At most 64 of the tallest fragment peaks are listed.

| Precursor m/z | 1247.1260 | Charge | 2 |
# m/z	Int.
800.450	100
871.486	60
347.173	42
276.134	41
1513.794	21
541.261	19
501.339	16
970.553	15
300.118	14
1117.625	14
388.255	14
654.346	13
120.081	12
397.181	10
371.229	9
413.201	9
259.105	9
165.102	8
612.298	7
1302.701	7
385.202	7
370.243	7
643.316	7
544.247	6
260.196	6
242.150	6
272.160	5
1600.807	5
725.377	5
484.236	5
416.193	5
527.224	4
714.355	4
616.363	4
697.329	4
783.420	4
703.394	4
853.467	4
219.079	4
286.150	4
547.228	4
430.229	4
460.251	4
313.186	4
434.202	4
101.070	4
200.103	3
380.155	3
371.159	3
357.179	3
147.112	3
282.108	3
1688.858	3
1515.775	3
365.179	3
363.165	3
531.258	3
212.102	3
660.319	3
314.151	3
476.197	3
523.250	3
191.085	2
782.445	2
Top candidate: FQALSMQSSPNGQFVAPSDIQLK
Certainty: 0.99
Close rivals: none in contention
Modifications: none; Cleavages seen: 16 of 22; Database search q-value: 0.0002
Assigned peaks:
  147.112 y1 +K
  260.196 y2 +L
  388.255 y3 +Q
  501.339 y4 +I
  616.363 y5 +D
  703.394 y6 +S
  800.450 y7 +P
  871.486 y8 +A
  970.553 y9 +V
  1117.625 y10 +F
  1302.701 y12 +GQ
  1513.794 y14 +PN
  1600.807 y15 +S
  276.134 b2 +FQ
  347.173 b3 +A
  460.251 b4 +L
  370.243 y3-H2O
  371.229 y3-NH3
  782.445 y7-H2O
  783.420 y7-NH3
  853.467 y8-H2O
  259.105 b2-NH3
  660.319 b6-H2O
  191.085 internal SM-CO
  200.103 internal QA
  212.102 internal PN
  219.079 internal SM
  242.150 internal IQ
  272.160 internal ALS
  282.108 internal PSD-H2O
  300.118 internal PSD
  313.186 internal QAL
  357.179 internal DIQ
  397.181 internal PNGQ
  413.201 internal PSDI
  541.261 internal PSDIQ
  544.247 internal PNGQF
  643.316 internal PNGQFV
  654.346 internal PSDIQL
  101.070 Imm-Q
  120.081 Imm-F

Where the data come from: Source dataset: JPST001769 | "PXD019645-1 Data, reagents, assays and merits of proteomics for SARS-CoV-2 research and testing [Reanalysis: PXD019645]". Proteins were cut into peptides with trypsin. Spectra from Orbitrap Fusion Lumos.